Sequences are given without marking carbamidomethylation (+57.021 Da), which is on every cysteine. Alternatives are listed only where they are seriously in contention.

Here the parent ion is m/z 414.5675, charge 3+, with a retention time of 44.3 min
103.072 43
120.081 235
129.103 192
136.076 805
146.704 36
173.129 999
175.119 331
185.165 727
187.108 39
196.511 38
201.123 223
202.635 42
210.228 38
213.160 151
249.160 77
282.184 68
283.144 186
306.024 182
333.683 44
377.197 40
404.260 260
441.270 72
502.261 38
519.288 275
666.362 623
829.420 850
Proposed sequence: LVSLYFDTKR
Est. probability: 99%
Molecular formula: C58H92N14O16
Precursor mass error: -0.7 ppm
Matched intensity: 86%
Bonds covered: 6 of 9
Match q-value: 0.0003
Protein: 26S proteasome non-ATPase regulatory subunit 11 (PSMD11, O00231)
Residues whose order the peaks leave open: L1-V2, S3-L4, T8-K9
Ion assignments:
175.12  y1
404.26  y3
202.64  y3^2+
519.29  y4
666.36  y5
333.68  y5^2+
829.42  y6
213.16  b2
502.26  y4-NH3
282.18  b3-H2O
185.17  a2
173.13  int. SL-CO
187.11  int. VS
201.12  int. SL
120.08  Imm-F
136.08  Imm-Y

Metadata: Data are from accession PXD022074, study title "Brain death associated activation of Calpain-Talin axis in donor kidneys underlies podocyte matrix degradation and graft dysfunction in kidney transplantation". The sample derives from Homo sapiens. Conditions of this sample: run type: fraction series; material: kidney cortex biopsy, pooled; fraction: gel slice 14. The sample was digested using trypsin. These spectra were measured on Q Exactive HF.